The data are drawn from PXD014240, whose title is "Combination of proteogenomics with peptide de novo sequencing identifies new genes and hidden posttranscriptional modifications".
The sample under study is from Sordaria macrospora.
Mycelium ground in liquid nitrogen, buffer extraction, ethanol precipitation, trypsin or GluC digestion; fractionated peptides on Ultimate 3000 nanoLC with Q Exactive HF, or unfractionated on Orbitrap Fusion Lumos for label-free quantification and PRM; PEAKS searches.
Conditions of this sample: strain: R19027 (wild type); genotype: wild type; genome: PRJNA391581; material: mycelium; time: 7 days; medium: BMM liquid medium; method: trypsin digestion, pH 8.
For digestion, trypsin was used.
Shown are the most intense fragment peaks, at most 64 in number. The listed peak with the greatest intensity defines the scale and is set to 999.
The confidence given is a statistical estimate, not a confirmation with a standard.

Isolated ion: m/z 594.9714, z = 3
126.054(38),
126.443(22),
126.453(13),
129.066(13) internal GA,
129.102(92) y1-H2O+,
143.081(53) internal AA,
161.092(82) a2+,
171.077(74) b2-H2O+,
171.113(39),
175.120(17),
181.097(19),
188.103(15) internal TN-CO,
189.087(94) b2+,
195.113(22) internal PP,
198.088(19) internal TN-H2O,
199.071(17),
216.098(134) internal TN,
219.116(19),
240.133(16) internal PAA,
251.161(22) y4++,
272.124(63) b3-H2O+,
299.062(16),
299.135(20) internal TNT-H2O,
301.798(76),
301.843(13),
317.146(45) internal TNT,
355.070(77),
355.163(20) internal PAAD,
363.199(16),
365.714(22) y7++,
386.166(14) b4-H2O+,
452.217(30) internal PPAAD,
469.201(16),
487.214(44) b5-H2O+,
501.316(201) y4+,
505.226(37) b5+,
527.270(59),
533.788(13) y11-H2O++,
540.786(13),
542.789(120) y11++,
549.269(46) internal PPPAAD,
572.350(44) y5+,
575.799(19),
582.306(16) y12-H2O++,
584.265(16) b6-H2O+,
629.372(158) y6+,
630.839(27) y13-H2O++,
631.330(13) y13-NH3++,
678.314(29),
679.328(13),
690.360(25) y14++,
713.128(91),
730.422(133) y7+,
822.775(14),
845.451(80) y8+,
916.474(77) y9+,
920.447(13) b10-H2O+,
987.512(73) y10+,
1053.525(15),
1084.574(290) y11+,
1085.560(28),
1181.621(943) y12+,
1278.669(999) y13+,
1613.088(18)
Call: TSTNTPPPAADTGAPTRK
Confidence: very strong
Mods: none
Theoretical neutral mass: 1781.8908 Da
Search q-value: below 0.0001
Measured neutral mass: 1781.892 Da